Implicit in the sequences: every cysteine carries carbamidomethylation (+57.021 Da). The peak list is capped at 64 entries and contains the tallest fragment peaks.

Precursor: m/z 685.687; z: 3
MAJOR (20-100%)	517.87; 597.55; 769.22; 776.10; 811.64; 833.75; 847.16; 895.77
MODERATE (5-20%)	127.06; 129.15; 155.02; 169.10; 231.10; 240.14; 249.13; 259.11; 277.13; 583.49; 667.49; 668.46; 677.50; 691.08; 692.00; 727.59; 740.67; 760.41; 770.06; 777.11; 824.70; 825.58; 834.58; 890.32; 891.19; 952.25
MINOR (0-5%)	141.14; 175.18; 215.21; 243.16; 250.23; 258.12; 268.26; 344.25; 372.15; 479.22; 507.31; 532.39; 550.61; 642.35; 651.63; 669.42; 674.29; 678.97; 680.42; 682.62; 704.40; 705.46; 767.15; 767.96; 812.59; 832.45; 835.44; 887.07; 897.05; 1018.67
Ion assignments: 532.39 [y4]; 704.40 [y6]; 832.45 [y7]; 1018.67 [y9]; 583.49 [y10^2]; 691.08 [y12^2]; 740.67 [y13^2]; 769.22 [y14^2]; 833.75 [y15^2]; 277.13 [b2]; 824.70 [y15-H2O^2]; 259.11 [b2-H2O]; 372.15 [b3-H2O]; 249.13 [a2]; 890.32 [b8 or y16^2]
Peptide candidates:
* EFIEGVSQFSVKGDKEQK - 99%
Modifications: none
Calculated mass: 2054.0320 Da
Bond coverage: 10 of 17
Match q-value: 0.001
Protein: Calcineurin subunit B type 1 (Ppp3r1, Q63810)
Location: 74-91
Organism: Mus musculus
Observed mass: 2054.039 Da
Order not shown by the fragments: E1-F2, S7-Q8, S10-V11, G13-D14, K15-K18

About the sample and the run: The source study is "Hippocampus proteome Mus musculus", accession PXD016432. Sample source (organism): Mus musculus. Digestion of the proteins employed trypsin. How were the spectra acquired? On Orbitrap Fusion ETD, using HCD. Fragment m/z values are accurate only to about 0.5.